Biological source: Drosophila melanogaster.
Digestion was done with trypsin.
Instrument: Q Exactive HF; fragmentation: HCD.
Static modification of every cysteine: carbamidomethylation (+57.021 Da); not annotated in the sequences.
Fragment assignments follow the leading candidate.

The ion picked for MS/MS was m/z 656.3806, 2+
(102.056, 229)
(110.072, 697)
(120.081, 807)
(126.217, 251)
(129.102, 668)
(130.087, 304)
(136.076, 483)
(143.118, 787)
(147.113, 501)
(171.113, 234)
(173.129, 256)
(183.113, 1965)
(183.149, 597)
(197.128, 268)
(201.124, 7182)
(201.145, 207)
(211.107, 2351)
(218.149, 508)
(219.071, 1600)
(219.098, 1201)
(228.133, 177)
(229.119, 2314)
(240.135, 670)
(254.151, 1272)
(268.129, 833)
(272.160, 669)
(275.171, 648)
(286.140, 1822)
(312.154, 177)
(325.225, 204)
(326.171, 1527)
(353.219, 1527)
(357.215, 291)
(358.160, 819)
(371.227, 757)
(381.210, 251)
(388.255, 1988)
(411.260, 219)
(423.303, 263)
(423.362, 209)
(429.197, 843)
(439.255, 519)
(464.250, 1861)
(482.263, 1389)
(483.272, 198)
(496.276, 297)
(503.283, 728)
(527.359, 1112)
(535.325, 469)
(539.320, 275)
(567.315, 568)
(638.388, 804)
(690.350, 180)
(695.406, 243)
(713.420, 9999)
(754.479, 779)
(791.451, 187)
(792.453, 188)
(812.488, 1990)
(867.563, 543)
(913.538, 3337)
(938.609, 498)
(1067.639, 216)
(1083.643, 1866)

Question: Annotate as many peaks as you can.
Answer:
- 102.056: a1
- 129.102: y1-18
- 130.087: y1-17
- 143.118: int(GL-28)
- 147.113: y1
- 171.113: int(GL)
- 197.128: int(VP)
- 201.124: a2
- 211.107: b2-18
- 218.149: y2
- 229.119: b2
- 254.151: int(GLT-18)
- 268.129: b3-18
- 272.160: int(GLT)
- 275.171: y3
- 286.140: b3
- 326.171: int(PLD)
- 357.215: y7^2+
- 371.227: y4-17
- 381.210: b4-18
- 388.255: y4
- 411.260: int(LTVP)
- 439.255: int(PLDL)
- 482.263: b5-18
- 496.276: int(PLDLG)
- 503.283: y5
- 567.315: int(PLDLGA)
- 695.406: y7-18
- 713.420: y7
- 812.488: y8
- 913.538: y9
- 1083.643: y11

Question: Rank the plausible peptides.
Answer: EVGLTVPLDLGAK
Chance of being right: 0.99

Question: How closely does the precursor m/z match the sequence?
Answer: Computed m/z 656.3796, giving +1.6 ppm error.